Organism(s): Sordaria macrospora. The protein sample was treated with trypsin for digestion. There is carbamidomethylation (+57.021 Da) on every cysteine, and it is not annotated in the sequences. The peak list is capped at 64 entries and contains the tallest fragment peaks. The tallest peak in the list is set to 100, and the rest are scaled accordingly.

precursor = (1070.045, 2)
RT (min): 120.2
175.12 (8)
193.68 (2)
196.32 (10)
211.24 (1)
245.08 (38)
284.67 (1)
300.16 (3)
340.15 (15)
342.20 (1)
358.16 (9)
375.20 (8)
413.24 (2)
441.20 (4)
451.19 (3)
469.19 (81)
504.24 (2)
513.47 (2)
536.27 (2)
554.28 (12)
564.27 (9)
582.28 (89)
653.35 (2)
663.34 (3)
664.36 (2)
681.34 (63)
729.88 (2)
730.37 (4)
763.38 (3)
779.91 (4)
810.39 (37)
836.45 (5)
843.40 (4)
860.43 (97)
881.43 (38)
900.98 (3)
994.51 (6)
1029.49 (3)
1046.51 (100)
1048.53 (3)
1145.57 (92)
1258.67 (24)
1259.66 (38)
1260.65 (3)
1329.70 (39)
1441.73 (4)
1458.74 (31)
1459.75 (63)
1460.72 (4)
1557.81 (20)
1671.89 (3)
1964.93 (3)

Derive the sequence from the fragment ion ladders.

The precursor at m/z 1070.045 with charge 2+ has a neutral mass of 2138.075 Da.

y ladder, starting at 19.018 for water plus a proton, read from the C-terminus:
y1 175.12: +156.10 = R
y3 375.20: +200.08 = a gap that fits A + E (order open)
y4 504.24: +129.04 = E
y6 763.38: +259.14 = a gap that fits K + M (order open)
y7 860.43: +97.05 = P
y8 1046.51: +186.08 = W
y9 1145.57: +99.06 = V
y10 1258.67: +113.10 = L/I
y11 1329.70: +71.03 = A
y12 1458.74: +129.04 = E
y13 1557.81: +99.07 = V
Difference between MH+ and the last y ion: 581.27 = a stretch of undetermined residues

b-ion series, N-terminus onward, starting at 1.007 (a proton):
b 340.15: +339.14 = a stretch of undetermined residues
b 469.19: +129.04 = E
b 582.28: +113.09 = L/I
b 681.34: +99.06 = V
b 810.39: +129.05 = E
b 881.43: +71.04 = A
b 994.51: +113.08 = L/I

Combined: (339.14 Da)ELVEALVWP(259.14 Da)E(200.08 Da)R. These steps give only the mass of each gap. I and L are not distinguished.

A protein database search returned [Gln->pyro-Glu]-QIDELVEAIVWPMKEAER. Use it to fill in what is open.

- [Gln->pyro-Glu]-QID: calculated 339.143, observed 339.14
- MK: calculated 259.135, observed 259.14
- AE: calculated 200.080, observed 200.08
Peptide mass: 2138.072 Da (calculated).

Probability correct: 99%
Peak assignments:
m/z 1046.51: y8
m/z 860.43: y7
m/z 1145.57: y9
m/z 582.28: b5
m/z 469.19: b4
m/z 681.34: b6
m/z 1329.70: y11
m/z 245.08: internal-DE
m/z 881.43: b8
m/z 810.39: b7
m/z 1458.74: y12
m/z 1258.67: y10
m/z 1557.81: y13
m/z 340.15: b3
m/z 554.28: a5
m/z 358.16: internal-IDE
m/z 564.27: b5-H2O
m/z 375.20: y3
m/z 175.12: y1
m/z 994.51: b9
m/z 441.20: a4
m/z 1441.73: y12-NH3
m/z 843.40: y7-NH3
m/z 451.19: b4-H2O
m/z 763.38: y6
m/z 300.16: internal-VEA
m/z 663.34: b6-H2O
m/z 1029.49: y8-NH3
m/z 1964.93: b17
m/z 653.35: a6
m/z 413.24: internal-LVEA
m/z 729.88: y12 2+
m/z 504.24: y4
m/z 342.20: internal-ELV